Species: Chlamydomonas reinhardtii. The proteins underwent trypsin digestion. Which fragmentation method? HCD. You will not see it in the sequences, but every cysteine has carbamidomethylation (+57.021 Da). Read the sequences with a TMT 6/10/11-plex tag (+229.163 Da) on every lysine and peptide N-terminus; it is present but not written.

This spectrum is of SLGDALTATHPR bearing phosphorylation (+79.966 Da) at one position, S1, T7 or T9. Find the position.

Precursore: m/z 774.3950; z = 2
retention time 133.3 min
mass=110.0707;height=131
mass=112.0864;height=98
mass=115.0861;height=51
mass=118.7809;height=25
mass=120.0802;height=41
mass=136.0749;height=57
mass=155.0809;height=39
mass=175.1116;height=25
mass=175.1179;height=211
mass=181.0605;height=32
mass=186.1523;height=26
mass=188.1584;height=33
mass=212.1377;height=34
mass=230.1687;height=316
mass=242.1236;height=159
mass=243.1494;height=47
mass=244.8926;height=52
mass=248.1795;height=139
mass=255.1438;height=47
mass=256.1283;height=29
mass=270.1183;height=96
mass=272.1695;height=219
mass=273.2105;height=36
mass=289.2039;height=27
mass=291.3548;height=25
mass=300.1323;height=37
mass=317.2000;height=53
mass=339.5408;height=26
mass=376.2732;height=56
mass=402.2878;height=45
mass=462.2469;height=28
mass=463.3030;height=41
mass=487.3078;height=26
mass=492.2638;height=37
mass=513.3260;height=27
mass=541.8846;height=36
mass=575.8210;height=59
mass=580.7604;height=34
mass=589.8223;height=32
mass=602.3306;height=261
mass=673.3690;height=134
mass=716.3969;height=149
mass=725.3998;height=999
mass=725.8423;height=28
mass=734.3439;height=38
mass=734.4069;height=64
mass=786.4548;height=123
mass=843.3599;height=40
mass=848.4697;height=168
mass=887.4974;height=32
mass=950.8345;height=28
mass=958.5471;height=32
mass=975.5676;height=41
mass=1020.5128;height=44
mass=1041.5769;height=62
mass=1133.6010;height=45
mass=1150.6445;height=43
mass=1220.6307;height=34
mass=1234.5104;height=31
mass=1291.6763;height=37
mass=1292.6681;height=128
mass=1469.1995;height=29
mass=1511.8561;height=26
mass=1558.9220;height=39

There is a fit between b7 at 887.4974 and b8 at 958.5471 and T9, and none between b7 at 887.4974 and b8 at 958.5471 and T7. Ion(s) b4 at 602.3306, b5 at 673.3690 and b6 at 786.4548: match for T9, no match for S1. Modified at T9: SLGDALTAT[+79.9663]HPR.

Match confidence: 99%
Assignments: 110.07 = Imm-H | 112.09 = Imm-R-NH3 | 175.12 = y1 | 230.17 = whole tag | 255.14 = y2-NH3 | 272.17 = y2 | 289.20 = a1 | 317.20 = b1 | 402.29 = a2 | 487.31 = b3 | 492.26 = y4-H3PO4 | 589.82 = b10-H3PO4(2+) | 602.33 = b4 | 673.37 = b5 | 725.40 = prec-H3PO4(2+) | 786.45 = b6 | 848.47 = y8-H3PO4 | 887.50 = b7 | 958.55 = b8 | 1020.51 = y10-H3PO4 | 1041.58 = b9-H3PO4 | 1133.60 = y11-H3PO4